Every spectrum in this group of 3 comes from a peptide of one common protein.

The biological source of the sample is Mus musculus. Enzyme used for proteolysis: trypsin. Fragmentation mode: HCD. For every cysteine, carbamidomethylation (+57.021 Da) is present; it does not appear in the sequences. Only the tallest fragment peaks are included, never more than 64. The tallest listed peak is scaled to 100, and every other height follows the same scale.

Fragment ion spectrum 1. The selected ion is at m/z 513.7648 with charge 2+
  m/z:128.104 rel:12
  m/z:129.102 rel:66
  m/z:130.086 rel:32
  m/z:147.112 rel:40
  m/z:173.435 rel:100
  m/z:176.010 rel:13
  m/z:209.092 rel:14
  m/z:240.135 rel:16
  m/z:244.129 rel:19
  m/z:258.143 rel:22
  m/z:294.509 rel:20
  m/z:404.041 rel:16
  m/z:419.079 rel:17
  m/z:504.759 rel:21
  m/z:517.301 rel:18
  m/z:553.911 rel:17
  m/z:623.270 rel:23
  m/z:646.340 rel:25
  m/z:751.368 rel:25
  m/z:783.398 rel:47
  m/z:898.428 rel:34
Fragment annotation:
129.102  y1-H2O+
130.086  y1-NH3+
147.112  y1+
244.129  b2+
258.143  y2-H2O+
504.759  p-H2O++
517.301  y4+
646.340  y5+
751.368  b6+
783.398  y6+
898.428  y7+
Proposed sequence: KN[Deamidated]HEQLEK
Posterior probability: 0.99
Other contenders: -

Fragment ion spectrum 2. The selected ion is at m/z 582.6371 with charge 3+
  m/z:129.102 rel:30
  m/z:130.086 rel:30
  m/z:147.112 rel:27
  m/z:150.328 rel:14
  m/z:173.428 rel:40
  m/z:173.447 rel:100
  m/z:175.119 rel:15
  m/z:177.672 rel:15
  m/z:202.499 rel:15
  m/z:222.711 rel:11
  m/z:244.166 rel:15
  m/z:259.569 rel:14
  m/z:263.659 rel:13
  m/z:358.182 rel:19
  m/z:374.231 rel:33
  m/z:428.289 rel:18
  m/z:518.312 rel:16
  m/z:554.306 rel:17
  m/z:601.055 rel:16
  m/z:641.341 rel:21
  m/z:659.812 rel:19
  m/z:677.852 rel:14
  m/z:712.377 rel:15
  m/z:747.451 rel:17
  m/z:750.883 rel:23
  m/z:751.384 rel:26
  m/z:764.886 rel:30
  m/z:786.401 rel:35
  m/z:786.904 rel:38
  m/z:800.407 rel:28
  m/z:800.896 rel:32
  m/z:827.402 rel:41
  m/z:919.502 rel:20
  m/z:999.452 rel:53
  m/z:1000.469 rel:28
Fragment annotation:
129.102  y1-H2O+
130.086  y1-NH3+
147.112  y1+
358.182  b3+
374.231  y6++
428.289  y4+
554.306  b5+
641.341  b6+
659.812  b12++
712.377  b7+
747.451  y6+
764.886  b14++
800.407  b15++
827.402  b8+
919.502  y8+
999.452  b10+
Proposed sequence: SNRPVSADGN[Deamidated]YRPLAK
Posterior probability: 0.99
Other contenders: -

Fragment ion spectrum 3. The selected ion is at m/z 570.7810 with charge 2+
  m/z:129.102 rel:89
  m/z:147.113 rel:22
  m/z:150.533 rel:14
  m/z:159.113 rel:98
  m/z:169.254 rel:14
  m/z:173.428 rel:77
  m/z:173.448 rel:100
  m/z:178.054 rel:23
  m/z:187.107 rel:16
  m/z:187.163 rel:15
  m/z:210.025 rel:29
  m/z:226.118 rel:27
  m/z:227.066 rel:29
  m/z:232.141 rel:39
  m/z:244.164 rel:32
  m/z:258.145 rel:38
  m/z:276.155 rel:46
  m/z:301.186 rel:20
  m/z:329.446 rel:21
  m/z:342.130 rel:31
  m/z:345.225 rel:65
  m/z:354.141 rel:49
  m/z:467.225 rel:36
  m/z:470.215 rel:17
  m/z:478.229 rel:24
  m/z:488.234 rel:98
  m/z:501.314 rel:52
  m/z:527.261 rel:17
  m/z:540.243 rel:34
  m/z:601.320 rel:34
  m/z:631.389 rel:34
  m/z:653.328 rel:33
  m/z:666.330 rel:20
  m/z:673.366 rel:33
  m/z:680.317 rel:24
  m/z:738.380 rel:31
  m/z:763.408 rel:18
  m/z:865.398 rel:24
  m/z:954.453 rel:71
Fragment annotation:
129.102  y1-H2O+
147.113  y1+
159.113  a2+
187.107  b2+
258.145  y2-H2O+
276.155  y2+
342.130  PDE internal
354.141  SEH internal
467.225  SEHL internal
488.234  y4+
527.261  y9++
540.243  b5+
601.320  y5+
653.328  b6+
738.380  y6+
865.398  b8+
954.453  y8+
Proposed sequence: SVSEHLPDEK
Posterior probability: 0.99
Other contenders: -

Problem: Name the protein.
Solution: Pericentriolar material 1 protein (Pcm1, Q9R0L6).